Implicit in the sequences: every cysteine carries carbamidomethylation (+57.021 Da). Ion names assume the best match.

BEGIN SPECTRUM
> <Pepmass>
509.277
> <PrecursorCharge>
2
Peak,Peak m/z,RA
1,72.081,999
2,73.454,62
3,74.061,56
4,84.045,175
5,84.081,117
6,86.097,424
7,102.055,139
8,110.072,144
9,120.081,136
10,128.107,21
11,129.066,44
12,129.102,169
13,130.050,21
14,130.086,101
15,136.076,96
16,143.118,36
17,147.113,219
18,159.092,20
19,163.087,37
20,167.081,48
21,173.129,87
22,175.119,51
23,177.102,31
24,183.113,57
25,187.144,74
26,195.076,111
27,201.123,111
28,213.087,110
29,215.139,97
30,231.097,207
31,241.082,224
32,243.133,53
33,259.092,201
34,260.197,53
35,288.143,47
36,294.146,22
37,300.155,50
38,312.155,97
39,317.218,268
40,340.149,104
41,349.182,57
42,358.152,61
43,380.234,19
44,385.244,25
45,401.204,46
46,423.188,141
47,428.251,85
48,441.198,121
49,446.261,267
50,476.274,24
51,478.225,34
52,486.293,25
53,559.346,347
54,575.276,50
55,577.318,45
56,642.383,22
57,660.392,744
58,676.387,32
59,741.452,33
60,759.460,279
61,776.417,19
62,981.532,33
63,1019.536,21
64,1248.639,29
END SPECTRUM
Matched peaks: 147.113 y_1; 260.197 y_2; 317.218 y_3; 446.261 y_4; 559.346 y_5; 660.392 y_6; 759.460 y_7; 380.234 y_7++; 259.092 b_2; 129.102 y_1-H2O; 130.086 y_1-NH3; 428.251 y_4-H2O; 642.383 y_6-H2O; 741.452 y_7-H2O; 241.082 b_2-H2O; 340.149 b_3-H2O; 441.198 b_4-H2O; 102.055 a_1; 231.097 a_2; 173.129 int. VT-CO; 183.113 int. VT-H2O; 187.144 int. TL-CO; 201.123 int. VT; 215.139 int. TL; 243.133 int. LE; 300.155 int. LEG; 401.204 int. TLEG; 72.081 immonium V; 74.061 immonium T; 84.045 immonium E-H2O; 84.081 immonium K-NH3; 86.097 immonium L/I
Possible identities:
1. EEVTLEGIK (high, 99%)
Modifications: none; Monoisotopic mass: 1016.5390 Da; Share of listed intensity explained: 77%; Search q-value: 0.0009; Neutral mass: 1016.539 Da

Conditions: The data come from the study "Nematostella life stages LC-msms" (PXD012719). Source organism: Nematostella vectensis. Proteins were subjected to digestion with trypsin. Note that the instrument was Q Exactive. Charge deconvolution was applied to those fragments whose charge was readable.